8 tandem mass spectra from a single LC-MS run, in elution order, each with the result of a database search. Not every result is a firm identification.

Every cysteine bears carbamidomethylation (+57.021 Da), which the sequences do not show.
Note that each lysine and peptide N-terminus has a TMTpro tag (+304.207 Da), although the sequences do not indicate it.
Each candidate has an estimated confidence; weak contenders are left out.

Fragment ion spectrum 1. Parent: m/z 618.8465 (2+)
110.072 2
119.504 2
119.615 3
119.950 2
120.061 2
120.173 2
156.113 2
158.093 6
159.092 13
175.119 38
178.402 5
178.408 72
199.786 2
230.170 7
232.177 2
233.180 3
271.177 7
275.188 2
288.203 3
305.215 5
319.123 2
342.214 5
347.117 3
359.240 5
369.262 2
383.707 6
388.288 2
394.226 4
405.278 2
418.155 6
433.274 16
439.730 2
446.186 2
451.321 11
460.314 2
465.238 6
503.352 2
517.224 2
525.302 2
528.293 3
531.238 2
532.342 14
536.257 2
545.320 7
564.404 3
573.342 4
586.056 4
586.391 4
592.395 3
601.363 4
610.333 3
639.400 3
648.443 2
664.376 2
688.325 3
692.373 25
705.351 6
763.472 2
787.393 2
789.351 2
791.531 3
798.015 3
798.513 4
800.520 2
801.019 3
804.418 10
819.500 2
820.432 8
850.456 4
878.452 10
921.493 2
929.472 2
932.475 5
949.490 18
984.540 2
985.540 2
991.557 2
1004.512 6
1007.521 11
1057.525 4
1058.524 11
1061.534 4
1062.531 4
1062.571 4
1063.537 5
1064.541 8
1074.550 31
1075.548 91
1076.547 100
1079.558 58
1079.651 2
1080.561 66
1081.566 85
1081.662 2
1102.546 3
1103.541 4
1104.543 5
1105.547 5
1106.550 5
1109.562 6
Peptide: QVCWALR (high)
Modifications: only the fixed ones
Error: +1.2 ppm
Backbone bonds with an ion: 6 of 6
Protein: Transportin-3 (TNPO3, Q9Y5L0)
Observed mass: 1235.678 Da
Assignments: y1 +R = 175.119, y2 +L = 288.203, y3 +A = 359.240, y4 +W = 545.320, y5 +C = 705.351, y6 +V = 804.418, b1 +Q = 433.274, b2 +V = 532.342, b3 +C = 692.373, b4 +W = 878.452, b5 +A = 949.490, b6 +L = 1062.571, y1-17 = 158.093, y2-17 = 271.177, y3-17 = 342.214, y4-17 = 528.293, y5-17 = 688.325, y6-17 = 787.393, a1 = 405.278, a3 = 664.376, a4 = 850.456, a5 = 921.493, precursor-17^2 = 610.333, internal CWA = 418.155, internal VCW = 446.186, internal VCWA = 517.224, internal CWAL = 531.238, imm W = 159.092, cleaved tag = 305.215

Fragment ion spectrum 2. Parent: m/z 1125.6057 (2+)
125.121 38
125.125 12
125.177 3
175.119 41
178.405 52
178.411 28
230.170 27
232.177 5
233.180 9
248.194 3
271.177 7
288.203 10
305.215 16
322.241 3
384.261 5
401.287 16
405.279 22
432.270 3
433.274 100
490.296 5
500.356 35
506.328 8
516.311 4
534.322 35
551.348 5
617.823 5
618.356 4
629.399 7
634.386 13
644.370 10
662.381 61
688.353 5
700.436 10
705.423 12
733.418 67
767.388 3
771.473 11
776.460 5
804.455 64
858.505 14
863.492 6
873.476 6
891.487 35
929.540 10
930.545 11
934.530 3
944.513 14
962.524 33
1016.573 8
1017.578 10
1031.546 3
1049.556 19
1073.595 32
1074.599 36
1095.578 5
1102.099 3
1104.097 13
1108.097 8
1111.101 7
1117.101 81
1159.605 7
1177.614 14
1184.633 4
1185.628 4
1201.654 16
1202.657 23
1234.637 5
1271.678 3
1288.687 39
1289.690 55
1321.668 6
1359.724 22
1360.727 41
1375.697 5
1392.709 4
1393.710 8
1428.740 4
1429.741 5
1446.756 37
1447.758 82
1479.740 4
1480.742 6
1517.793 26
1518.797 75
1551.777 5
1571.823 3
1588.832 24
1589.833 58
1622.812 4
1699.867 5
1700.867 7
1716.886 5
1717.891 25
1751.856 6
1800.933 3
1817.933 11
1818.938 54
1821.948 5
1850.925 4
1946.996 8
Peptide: QTQAASASQGSASAAEVLLR (high)
Modifications: only the fixed ones
Error: +1.4 ppm
Backbone bonds with an ion: 19 of 19
Protein: BOS complex subunit NCLN (NCLN, Q969V3)
Observed mass: 2249.197 Da
Assignments: y1 +R = 175.119, y2 +L = 288.203, y3 +L = 401.287, y4 +V = 500.356, y5 +E = 629.399, y6 +A = 700.436, y7 +A = 771.473, y8 +S = 858.505, y9 +A = 929.540, y10 +S = 1016.573, y11 +G = 1073.595, y12 +Q = 1201.654, y13 +S = 1288.687, y14 +A = 1359.724, y15 +S = 1446.756, y16 +A = 1517.793, y17 +A = 1588.832, y18 +Q = 1716.886, y19 +T = 1817.933, b1 +Q = 433.274, b2 +T = 534.322, b3 +Q = 662.381, b4 +A = 733.418, b5 +A = 804.455, b6 +S = 891.487, b7 +A = 962.524, b8 +S = 1049.556, b9 +Q = 1177.614, b10 +G = 1234.637, b11 +S = 1321.668, b12 +A = 1392.709, b13 +S = 1479.740, y2-17 = 271.177, y3-17 = 384.261, y12-17 = 1184.633, y15-18 = 1428.740, y15-17 = 1429.741, y18-17 = 1699.867, b2-18 = 516.311, b3-18 = 644.370, b6-18 = 873.476, b7-18 = 944.513, b8-18 = 1031.546, b9-18 = 1159.605, a1 = 405.279, a2 = 506.328, a3 = 634.386, a4 = 705.423, a5 = 776.460, a6 = 863.492, a7 = 934.530, precursor-17^2 = 1117.101, cleaved tag = 305.215, y9 M+1 = 930.545, y11 M+1 = 1074.599, y12-17 M+1 = 1185.628, y12 M+1 = 1202.657, y13 M+1 = 1289.690, b13 M+1 = 1480.742, y18-17 M+1 = 1700.867

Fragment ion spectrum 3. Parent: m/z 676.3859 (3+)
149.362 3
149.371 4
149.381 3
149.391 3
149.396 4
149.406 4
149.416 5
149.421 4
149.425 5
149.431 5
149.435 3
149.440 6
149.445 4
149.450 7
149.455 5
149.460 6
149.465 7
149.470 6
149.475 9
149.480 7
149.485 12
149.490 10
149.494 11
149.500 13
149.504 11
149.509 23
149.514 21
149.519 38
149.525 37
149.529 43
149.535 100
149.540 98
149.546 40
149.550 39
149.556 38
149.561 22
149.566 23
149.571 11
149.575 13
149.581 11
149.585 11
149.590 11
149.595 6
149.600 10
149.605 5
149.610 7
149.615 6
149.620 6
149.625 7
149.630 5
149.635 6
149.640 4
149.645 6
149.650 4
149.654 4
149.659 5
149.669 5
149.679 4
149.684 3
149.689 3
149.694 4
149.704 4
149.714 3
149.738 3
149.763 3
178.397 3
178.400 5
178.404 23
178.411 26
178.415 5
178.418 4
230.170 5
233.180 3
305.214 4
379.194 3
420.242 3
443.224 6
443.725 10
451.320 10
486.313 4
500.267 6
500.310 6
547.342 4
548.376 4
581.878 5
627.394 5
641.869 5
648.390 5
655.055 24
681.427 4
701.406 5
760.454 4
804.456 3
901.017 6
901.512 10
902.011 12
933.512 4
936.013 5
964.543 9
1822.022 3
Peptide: DKFPGEFM[Oxidation]K (medium)
Observed mass: 2026.136 Da
Assignments: y1 +K = 451.320, y8^2 = 804.456, b1 +D = 420.242, b3^2 +KF = 500.310, b6^2 +PGE = 641.869, y3-64 = 681.427, y6-64 = 964.543, precursor-64^3 = 655.055, cleaved tag = 305.214

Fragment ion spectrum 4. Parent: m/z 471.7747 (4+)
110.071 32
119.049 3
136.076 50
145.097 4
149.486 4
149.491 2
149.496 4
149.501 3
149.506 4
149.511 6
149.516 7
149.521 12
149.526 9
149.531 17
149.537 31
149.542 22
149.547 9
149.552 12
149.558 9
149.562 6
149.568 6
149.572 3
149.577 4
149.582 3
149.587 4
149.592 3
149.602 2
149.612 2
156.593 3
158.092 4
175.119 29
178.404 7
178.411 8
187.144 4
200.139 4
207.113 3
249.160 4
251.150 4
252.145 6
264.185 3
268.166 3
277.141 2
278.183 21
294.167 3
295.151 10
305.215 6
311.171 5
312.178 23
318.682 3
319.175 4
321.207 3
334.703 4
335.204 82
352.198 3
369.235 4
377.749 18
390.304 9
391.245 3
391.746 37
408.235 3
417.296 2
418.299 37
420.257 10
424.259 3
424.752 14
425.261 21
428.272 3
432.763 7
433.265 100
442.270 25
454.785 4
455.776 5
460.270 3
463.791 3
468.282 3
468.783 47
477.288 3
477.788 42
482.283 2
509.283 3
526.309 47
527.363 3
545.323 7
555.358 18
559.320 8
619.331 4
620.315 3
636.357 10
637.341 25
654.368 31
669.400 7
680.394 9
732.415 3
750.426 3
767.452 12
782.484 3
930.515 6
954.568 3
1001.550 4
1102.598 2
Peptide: IHNLTAYLQTLHR (high)
Modifications: only the fixed ones
Error: -0.3 ppm
Backbone bonds with an ion: 12 of 12
Protein: Vacuolar protein sorting-associated protein 11 homolog (VPS11, Q9H270)
Observed mass: 1883.070 Da
Assignments: y1 +R = 175.119, y2 +H = 312.178, y2^2 = 156.593, y3 +L = 425.261, y4 +T = 526.309, y5 +Q = 654.368, y6 +L = 767.452, y7 +Y = 930.515, y8 +A = 1001.550, y9 +T = 1102.598, b1 +I = 418.299, b2 +H = 555.358, b2^2 = 278.183, b3 +N = 669.400, b3^2 = 335.204, b4 +L = 782.484, b4^2 = 391.746, b5^2 +T = 442.270, b6 +A = 954.568, b6^2 = 477.788, b7^2 +Y = 559.320, y1-17 = 158.092, y2-18 = 294.167, y2-17 = 295.151, y3-17 = 408.235, y4-17 = 509.283, y5-18 = 636.357, y5-17 = 637.341, y5-18^2 = 318.682, y5-17^2 = 319.175, y6-17 = 750.426, b5-18^2 = 433.265, b6-18^2 = 468.783, a1 = 390.304, a2 = 527.363, internal LH = 251.150, internal TLH = 352.198, imm H = 110.071, imm Y = 136.076, cleaved tag = 305.215

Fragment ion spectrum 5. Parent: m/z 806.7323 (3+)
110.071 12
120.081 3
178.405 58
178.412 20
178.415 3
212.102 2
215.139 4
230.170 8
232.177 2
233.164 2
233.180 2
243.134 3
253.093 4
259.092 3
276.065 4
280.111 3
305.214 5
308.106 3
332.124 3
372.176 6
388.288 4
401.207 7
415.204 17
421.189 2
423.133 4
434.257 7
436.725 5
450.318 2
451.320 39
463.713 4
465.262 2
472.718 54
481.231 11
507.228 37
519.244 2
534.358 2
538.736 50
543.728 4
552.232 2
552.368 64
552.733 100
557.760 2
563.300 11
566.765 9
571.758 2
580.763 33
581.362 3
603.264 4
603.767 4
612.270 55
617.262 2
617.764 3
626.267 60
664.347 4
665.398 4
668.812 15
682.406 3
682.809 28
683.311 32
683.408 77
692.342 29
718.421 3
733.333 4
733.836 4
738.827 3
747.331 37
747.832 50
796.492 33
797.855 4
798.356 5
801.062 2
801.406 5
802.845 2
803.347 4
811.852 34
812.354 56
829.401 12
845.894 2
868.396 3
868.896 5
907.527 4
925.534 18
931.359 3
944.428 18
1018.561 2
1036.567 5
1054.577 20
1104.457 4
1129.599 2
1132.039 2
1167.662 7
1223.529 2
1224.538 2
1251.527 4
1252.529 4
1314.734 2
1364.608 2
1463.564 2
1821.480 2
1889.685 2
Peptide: EEEHDCFLEEIMTK (high)
Modifications: only the fixed ones
Error: +0.4 ppm
Backbone bonds with an ion: 13 of 13
Protein: Inosine-5'-monophosphate dehydrogenase 2 (IMPDH2, P12268)
Observed mass: 2417.175 Da
Assignments: y1 +K = 451.320, y2 +T = 552.368, y3 +M = 683.408, y4 +I = 796.492, y5 +E = 925.534, y6 +E = 1054.577, y7 +L = 1167.662, y8 +F = 1314.734, b1 +E = 434.257, b2 +E = 563.300, b3 +E = 692.342, b4 +H = 829.401, b4^2 = 415.204, b5 +D = 944.428, b5^2 = 472.718, b6 +C = 1104.457, b6^2 = 552.733, b7 +F = 1251.527, b7^2 = 626.267, b8 +L = 1364.608, b8^2 = 682.809, b9^2 +E = 747.331, b10^2 +E = 811.852, b11^2 +I = 868.396, y2-18 = 534.358, y3-18 = 665.398, y5-18 = 907.527, y6-18 = 1036.567, b5-18^2 = 463.713, b6-18^2 = 543.728, b7-18^2 = 617.262, b10-18^2 = 802.845, a3 = 664.347, a4 = 801.406, a7 = 1223.529, precursor-17^3 = 801.062, internal LE-28 = 215.139, internal LE = 243.134, internal HD = 253.093, internal EE = 259.092, internal DC = 276.065, internal CF-28 = 280.111, internal CF = 308.106, internal LEE = 372.176, internal CFL = 421.189, internal DCF = 423.133, internal FLEE = 519.244, imm H = 110.071, imm F = 120.081, cleaved tag = 305.214, b7-18^2 M+1 = 617.764, b8^2 M+1 = 683.311, b9^2 M+1 = 747.832, b10-18^2 M+1 = 803.347, b10^2 M+1 = 812.354, b11^2 M+1 = 868.896, a7 M+1 = 1224.538, b7 M+1 = 1252.529

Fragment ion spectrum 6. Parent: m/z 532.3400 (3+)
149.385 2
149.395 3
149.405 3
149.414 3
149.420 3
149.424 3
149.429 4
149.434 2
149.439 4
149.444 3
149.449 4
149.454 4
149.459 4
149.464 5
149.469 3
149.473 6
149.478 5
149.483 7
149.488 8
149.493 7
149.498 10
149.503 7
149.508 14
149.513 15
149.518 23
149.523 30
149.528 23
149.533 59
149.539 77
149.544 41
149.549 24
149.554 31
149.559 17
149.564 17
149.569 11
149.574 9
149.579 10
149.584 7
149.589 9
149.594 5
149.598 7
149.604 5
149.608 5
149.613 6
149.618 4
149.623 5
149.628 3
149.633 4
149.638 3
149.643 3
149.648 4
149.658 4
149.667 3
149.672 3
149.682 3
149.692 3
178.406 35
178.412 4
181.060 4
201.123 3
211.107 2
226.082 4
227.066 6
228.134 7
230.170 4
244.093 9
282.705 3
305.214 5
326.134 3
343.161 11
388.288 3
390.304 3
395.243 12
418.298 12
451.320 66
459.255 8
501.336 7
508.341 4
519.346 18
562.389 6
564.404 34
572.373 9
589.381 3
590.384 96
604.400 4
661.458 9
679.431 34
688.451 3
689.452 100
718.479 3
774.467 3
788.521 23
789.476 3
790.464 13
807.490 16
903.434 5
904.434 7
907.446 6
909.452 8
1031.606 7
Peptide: LTAVVQDLK (high)
Modifications: only the fixed ones
Error: +1.9 ppm
Backbone bonds with an ion: 8 of 8
Protein: Protein bicaudal D homolog 1 (BICD1, Q96G01)
Observed mass: 1593.998 Da
Assignments: y1 +K = 451.320, y2 +L = 564.404, y2^2 = 282.705, y3 +D = 679.431, y4 +Q = 807.490, b1 +L = 418.298, b2 +T = 519.346, b3 +A = 590.384, b4 +V = 689.452, b5 +V = 788.521, b7 +QD = 1031.606, y4-18 = 789.476, y4-17 = 790.464, y4-18^2 = 395.243, b2-18 = 501.336, b3-18 = 572.373, a1 = 390.304, a3 = 562.389, a4 = 661.458, internal VQD = 343.161, cleaved tag = 305.214

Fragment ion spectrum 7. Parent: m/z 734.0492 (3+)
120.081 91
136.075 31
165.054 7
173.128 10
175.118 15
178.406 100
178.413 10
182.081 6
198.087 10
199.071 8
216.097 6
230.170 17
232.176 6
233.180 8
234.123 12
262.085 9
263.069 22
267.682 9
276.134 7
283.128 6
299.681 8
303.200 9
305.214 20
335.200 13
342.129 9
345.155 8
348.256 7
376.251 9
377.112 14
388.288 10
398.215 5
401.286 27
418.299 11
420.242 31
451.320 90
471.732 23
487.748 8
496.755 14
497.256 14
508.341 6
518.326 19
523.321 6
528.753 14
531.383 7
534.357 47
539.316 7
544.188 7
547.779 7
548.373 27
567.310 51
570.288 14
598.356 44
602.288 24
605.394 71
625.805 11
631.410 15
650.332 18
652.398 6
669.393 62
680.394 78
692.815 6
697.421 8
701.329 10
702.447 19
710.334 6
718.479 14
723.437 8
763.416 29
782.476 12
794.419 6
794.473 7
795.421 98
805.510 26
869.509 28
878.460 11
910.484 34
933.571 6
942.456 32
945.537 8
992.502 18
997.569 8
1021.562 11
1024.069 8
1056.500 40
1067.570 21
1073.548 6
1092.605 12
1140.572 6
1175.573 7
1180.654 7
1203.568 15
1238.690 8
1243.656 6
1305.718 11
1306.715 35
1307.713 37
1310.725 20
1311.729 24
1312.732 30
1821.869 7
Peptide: DFLDM[Oxidation]NFQSLAM[Oxidation]K (high)
Modifications: oxidation on M5 and oxidation on M12
Error: +2.6 ppm
Backbone bonds with an ion: 12 of 12
Protein: RelA-associated inhibitor (PPP1R13L, Q8WUF5)
Observed mass: 2199.126 Da
Assignments: y1 +K = 451.320, y2 +M[Oxidation] = 598.356, y2^2 = 299.681, y3 +A = 669.393, y3^2 = 335.200, y4 +L = 782.476, y5 +S = 869.509, y6 +Q = 997.569, b1 +D = 420.242, b2 +F = 567.310, b3 +L = 680.394, b4 +D = 795.421, b5 +M[Oxidation] = 942.456, b6 +N = 1056.500, b7 +F = 1203.568, y2-64 = 534.357, y2-64^2 = 267.682, y3-64 = 605.394, y3-64^2 = 303.200, y4-64 = 718.479, y5-64 = 805.510, y6-64 = 933.571, b5-64 = 878.460, b6-64 = 992.502, a2 = 539.316, a3 = 652.398, a7 = 1175.573, internal DM[Oxidation]N = 377.112, imm F = 120.081, cleaved tag = 305.214
Probable co-eluting peptide: AFSLASADLLR [z=2] - y1 = 175.118, y3 = 401.286, b2 = 523.321, b4 = 723.437, b5 = 794.473, y9 = 945.537, b8 = 1067.570, y10 = 1092.605, b9 = 1180.654

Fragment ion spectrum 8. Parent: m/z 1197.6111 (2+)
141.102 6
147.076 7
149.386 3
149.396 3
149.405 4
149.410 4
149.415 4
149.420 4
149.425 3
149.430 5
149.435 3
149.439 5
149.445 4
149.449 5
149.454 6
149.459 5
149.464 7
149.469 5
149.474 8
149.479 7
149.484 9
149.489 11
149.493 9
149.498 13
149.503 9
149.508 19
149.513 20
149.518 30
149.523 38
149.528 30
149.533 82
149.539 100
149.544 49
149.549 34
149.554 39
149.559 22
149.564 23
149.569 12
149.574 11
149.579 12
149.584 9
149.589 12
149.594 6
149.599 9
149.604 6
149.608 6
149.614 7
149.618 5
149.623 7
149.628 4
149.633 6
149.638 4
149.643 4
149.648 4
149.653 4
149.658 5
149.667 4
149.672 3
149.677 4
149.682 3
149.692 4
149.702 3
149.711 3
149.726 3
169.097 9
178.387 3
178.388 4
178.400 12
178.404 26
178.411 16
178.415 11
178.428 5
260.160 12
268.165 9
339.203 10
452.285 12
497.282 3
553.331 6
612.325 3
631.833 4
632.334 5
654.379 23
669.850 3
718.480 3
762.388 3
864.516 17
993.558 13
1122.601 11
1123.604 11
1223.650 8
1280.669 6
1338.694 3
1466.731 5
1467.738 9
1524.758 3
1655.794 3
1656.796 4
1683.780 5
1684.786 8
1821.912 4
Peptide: FTTPIEETGGEGCPAVALIQ (fairly high)
Modifications: only the fixed ones
Error: -1.4 ppm
Backbone bonds with an ion: 12 of 19
Protein: Tumor necrosis factor receptor superfamily member 12A (TNFRSF12A, Q9NP84)
Observed mass: 2393.208 Da
Assignments: y1 +Q = 147.076, y2 +I = 260.160, b1 +F = 452.285, b2 +T = 553.331, b3 +T = 654.379, b5 +PI = 864.516, b6 +E = 993.558, b7 +E = 1122.601, b8 +T = 1223.650, b9 +G = 1280.669, b11 +GE = 1466.731, b13 +GC = 1683.780, a13 = 1655.794, b7 M+1 = 1123.604, b11 M+1 = 1467.738, a13 M+1 = 1656.796, b13 M+1 = 1684.786

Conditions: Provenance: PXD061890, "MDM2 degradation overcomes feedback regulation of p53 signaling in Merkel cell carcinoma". Material from Homo sapiens was analysed. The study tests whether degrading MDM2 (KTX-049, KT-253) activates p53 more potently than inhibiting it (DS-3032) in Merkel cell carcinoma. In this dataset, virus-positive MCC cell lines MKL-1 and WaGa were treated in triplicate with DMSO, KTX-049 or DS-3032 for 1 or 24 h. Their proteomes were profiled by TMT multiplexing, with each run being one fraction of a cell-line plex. The digestion used trypsin. How were the spectra acquired? On Orbitrap Fusion Lumos, using HCD.